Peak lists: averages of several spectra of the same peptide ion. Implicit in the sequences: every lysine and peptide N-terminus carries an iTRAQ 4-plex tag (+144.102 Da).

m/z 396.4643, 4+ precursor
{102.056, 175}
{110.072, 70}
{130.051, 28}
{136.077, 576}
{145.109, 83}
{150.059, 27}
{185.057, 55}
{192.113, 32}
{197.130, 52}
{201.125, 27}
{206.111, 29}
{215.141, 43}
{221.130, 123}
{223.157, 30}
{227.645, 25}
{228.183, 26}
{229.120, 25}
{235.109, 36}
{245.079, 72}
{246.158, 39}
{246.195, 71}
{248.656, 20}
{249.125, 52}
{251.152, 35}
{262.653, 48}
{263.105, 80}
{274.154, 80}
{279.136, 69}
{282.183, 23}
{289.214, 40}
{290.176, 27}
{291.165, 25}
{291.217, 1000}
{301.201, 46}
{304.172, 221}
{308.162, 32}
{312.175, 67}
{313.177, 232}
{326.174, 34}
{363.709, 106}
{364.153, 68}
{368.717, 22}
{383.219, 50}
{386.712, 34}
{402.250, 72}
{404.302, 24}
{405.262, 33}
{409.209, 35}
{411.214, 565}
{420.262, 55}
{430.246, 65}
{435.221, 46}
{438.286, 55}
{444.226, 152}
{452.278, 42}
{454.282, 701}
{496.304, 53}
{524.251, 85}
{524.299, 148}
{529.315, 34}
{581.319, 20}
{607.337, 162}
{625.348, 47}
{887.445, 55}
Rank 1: EHITFDEIYK
Assignment confidence: confident, 99%
Modified residues: only the fixed ones
Molecular formula: C68[13C]6H111N15[15N]2O21
Calculated monoisotopic mass: 1581.8282 Da
Explained intensity: 80%
Order taken from the database: E7-I8
Peak identities: 291.217: y1, 454.282: y2, 227.645: y2++, 274.154: b1, 411.214: b2, 206.111: b2++, 524.299: b3, 262.653: b3++, 625.348: b4, 313.177: b4++, 386.712: b5++, 887.445: b6, 444.226: b6++, 607.337: b4-H2O, 304.172: b4-H2O++, 435.221: b6-H2O++, 246.158: a1, 383.219: a2, 496.304: a3, 197.130: int(IT-H2O), 215.141: int(IT), 221.130: int(TF-CO), 223.157: int(HI-CO), 235.109: int(FD-CO), 245.079: int(DE), 249.125: int(TF), 251.152: int(HI), 263.105: int(FD), 364.153: int(TFD), 102.056: imm E, 110.072: imm H, 136.077: imm Y, 145.109: cleaved tag

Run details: Source organism: Plasmodium falciparum. Which fragmentation method? HCD.